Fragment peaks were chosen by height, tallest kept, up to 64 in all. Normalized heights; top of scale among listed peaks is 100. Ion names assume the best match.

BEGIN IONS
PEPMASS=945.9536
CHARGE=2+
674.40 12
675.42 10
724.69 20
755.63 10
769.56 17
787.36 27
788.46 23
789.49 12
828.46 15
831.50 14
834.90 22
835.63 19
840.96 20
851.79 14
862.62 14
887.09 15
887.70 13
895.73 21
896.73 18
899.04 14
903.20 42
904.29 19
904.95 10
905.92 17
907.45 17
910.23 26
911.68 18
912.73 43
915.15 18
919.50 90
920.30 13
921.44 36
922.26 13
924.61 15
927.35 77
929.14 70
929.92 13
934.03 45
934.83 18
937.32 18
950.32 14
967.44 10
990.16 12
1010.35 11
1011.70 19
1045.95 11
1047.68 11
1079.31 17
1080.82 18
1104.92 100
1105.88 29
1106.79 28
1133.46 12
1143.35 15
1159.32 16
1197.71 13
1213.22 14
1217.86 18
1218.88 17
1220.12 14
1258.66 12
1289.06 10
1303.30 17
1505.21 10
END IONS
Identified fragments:
mz,ion
1104.92,y11
1217.86,y12 +L
674.40,b7
787.36,b8 +L
769.56,b8-H2O
937.32,precursor-H2O++
1105.88,y11 M+1
1218.88,y12 M+1
Peptide: DAAESEALPSSSASAELQK
Confidence: high, 90%
Lower-ranked matches: none found
Elemental formula: C77H127N21O34; Intensity explained: 17%; Cleavages seen: 2 of 18; Protein match: WEB family protein (SELMODRAFT_406289, D8R1W3); Observed mass: 1889.893 Da; Residues whose order the peaks leave open: D1-A7, P9-K19

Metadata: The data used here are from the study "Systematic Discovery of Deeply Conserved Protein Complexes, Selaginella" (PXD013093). Taxon: Selaginella moellendorffii. The sample: run type: fraction series; material: green tissue; extract: native protein extract, size exclusion chromatography; fraction: SEC fraction 03. Proteolytic enzyme: trypsin. Data were collected on Orbitrap Fusion Lumos. Fragment m/z values are accurate only to about 0.5.